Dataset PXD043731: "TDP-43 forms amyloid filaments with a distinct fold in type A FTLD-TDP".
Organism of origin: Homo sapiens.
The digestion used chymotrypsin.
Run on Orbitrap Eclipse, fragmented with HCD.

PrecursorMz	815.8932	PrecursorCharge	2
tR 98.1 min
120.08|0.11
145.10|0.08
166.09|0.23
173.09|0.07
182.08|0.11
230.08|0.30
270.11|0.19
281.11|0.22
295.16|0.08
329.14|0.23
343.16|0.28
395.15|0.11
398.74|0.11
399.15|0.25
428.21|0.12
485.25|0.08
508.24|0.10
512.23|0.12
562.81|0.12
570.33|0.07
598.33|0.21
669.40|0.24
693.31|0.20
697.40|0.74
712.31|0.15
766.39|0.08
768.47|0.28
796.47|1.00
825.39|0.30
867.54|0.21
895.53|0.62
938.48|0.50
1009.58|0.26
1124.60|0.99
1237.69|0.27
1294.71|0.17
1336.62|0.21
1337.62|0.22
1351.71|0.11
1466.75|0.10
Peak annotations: 182.08 [y1], 295.16 [y2], 693.31 [y6], 173.09 [b2], 712.31 [b7], 825.39 [b8], 938.48 [b9], 1336.62 [b13], 270.11 [b3-H2O], 145.10 [a2], 1337.62 [b13 13C]
ID: TADGMVHLLPGDELY - probable, 90%
Modified residues: none; Calculated mass: 1629.7709 Da; Share of listed intensity explained: 22%; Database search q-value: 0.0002; Protein: Acyl-coenzyme A diphosphatase NUDT19 (NUDT19, A8MXV4); Neutral mass: 1629.772 Da; Residues the ladder does not order: T1-A2, D3-H7, P10-E13
Further peaks fit a co-eluting peptide: AERGALVVVNDLGGDF (2+), giving 166.09 [y1], 281.11 [y2], 395.15 [y4], 485.25 [b5], 508.24 [y5], 598.33 [b6], 697.40 [b7], 796.47 [b8], 895.53 [b9], 1009.58 [b10], 1124.60 [b11], 1237.69 [b12], 1294.71 [b13], 1466.75 [b15]